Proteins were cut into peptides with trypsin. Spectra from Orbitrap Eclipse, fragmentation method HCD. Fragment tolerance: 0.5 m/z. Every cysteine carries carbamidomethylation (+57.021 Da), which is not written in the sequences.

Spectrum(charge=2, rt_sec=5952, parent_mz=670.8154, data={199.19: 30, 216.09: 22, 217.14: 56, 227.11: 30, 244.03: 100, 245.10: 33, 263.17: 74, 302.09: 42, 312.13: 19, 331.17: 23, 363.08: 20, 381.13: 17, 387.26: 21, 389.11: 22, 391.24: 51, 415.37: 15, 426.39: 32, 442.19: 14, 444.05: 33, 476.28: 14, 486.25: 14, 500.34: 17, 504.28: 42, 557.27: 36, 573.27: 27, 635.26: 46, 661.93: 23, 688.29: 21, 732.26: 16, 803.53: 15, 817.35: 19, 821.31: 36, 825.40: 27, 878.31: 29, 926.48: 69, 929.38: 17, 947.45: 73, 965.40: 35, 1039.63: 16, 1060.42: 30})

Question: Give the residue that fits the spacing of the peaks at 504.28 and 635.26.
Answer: The spacing comes out at 130.98. That corresponds to methionine (M), residue mass 131.04.

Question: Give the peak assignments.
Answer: 263.17: y2 +LM, 244.03: b3 +DGA, 391.24: b4 +F, 504.28: b5 +L, 635.26: b6 +M, 821.31: b8 +DA, 878.31: b9 +G, 965.40: b10 +S, 573.27: y6-H2O, 688.29: y7-H2O, 486.25: b5-H2O, 732.26: b7-H2O, 1060.42: b11-H2O, 216.09: a3, 363.08: a4, 476.28: a5, 661.93: prec-H2O 2+

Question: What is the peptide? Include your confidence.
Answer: DGAFLMDAGSLLM [0.99]

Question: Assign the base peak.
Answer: m/z 244.03 is labelled b3, which refers to the first 3 residues (DGA), charge 1+.